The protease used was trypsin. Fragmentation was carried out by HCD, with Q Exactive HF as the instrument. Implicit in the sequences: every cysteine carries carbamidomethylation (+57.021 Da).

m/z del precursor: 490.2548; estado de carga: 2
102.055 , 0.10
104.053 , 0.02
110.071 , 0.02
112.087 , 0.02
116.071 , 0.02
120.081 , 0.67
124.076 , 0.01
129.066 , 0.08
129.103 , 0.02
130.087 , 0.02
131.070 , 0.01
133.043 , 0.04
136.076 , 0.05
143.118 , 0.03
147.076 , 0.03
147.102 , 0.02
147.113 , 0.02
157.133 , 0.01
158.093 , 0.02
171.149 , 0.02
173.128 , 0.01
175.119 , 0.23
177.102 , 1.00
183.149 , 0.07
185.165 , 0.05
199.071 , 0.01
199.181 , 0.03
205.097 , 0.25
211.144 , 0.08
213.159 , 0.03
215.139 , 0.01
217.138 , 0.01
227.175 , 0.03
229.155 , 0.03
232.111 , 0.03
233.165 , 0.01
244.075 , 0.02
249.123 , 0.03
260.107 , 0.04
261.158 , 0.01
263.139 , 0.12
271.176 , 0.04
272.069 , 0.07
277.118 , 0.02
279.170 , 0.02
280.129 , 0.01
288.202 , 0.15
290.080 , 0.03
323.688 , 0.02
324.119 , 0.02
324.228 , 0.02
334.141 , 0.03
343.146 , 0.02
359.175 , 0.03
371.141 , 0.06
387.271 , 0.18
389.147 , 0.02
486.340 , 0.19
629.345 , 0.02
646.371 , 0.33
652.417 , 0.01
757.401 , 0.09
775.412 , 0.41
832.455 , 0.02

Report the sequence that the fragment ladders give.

The 2+ precursor at m/z 490.2548 corresponds to a neutral mass of 978.495 Da.

From a start of water plus a proton (19.018), the y ions read from the C-terminal end:
y1 175.119: +156.101 = R
y2 288.202: +113.083 = L/I
y3 387.271: +99.069 = V
y4 486.340: +99.069 = V
y5 646.371: +160.031 = C(+57.02)
y6 775.412: +129.041 = E
From the last y ion to the intact peptide (MH+): 204.09 = a gap (could be F + G, in either order)

b series, N-terminal end first, starting from the mass of a proton (1.007):
b2 205.097: +204.090 = a gap (could be F + G, in either order)
b3 334.141: +129.044 = E

These steps get as far as <204.090>ECVVLR, leaving the gaps open. Any L could be I.

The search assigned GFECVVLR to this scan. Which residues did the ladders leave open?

Gap 204.090 -> GF (204.090)
Calculated mass 978.496 Da; observed 978.495 Da.

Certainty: very strong, 99%
Fragment annotation: 175.119 is y1 | 288.202 is y2 | 387.271 is y3 | 486.340 is y4 | 646.371 is y5 | 323.688 is y5^2 | 775.412 is y6 | 205.097 is b2 | 334.141 is b3 | 158.093 is y1-17 | 271.176 is y2-17 | 629.345 is y5-17 | 757.401 is y6-18 | 177.102 is a2 | 185.165 is internal VL-28 | 213.159 is internal VL | 232.111 is internal CV-28 | 249.123 is internal FE-28 | 260.107 is internal CV | 272.069 is internal EC-18 | 277.118 is internal FE | 290.080 is internal EC | 359.175 is internal CVV | 371.141 is internal ECV-18 | 389.147 is internal ECV | 102.055 is immonium E | 112.087 is immonium R-17 | 120.081 is immonium F | 133.043 is immonium C(cam)